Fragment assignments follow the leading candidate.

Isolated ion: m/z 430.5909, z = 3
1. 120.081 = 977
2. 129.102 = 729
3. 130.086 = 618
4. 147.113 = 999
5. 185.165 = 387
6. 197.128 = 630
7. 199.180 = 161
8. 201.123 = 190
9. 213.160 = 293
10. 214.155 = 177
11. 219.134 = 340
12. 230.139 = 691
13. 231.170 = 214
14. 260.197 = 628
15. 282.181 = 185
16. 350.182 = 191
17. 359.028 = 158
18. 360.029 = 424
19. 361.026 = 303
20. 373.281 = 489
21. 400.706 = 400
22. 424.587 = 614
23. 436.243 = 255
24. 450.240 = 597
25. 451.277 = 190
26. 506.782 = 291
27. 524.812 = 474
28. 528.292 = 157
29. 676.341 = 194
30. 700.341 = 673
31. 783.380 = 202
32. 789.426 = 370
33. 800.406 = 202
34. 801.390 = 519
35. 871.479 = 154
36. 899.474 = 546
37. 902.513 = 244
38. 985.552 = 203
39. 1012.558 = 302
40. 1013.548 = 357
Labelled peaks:
- imm(F), 120.081
- y1-H2O, 129.102
- y1-NH3, 130.086
- y1, 147.113
- internal VL-CO, 185.165
- internal TV, 201.123
- internal VL, 213.160
- a2, 214.155
- y2, 260.197
- b6-H2O++, 350.182
- y3, 373.281
- b7-H2O++, 400.706
- precursor-H2O+++, 424.587
- b8-H2O++, 450.240
- y8++, 451.277
- b9-H2O++, 506.782
- y9++, 524.812
- b4-NH3, 528.292
- b6-NH3, 700.341
- b7-H2O, 800.406
- b7-NH3, 801.390
- b8-H2O, 899.474
- b9-H2O, 1012.558
- b9-NH3, 1013.548
Possible peptides: {"QLFRGDTVLLK": 0.99}
Mods: none | Elemental formula: C59H100N16O16 | Bonds covered: 5 of 10 | Protein match: Transitional endoplasmic reticulum ATPase (VCP, P55072) | Species: Homo sapiens

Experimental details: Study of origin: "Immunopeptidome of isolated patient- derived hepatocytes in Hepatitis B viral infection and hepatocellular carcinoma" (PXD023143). The sample analysed here came from Homo sapiens. Recorded for this sample: extract: HLA-I bound peptides (immunoprecipitation). No protease was used to prepare these peptides. For these measurements the instrument was Orbitrap Fusion Lumos and fragmentation was done by HCD.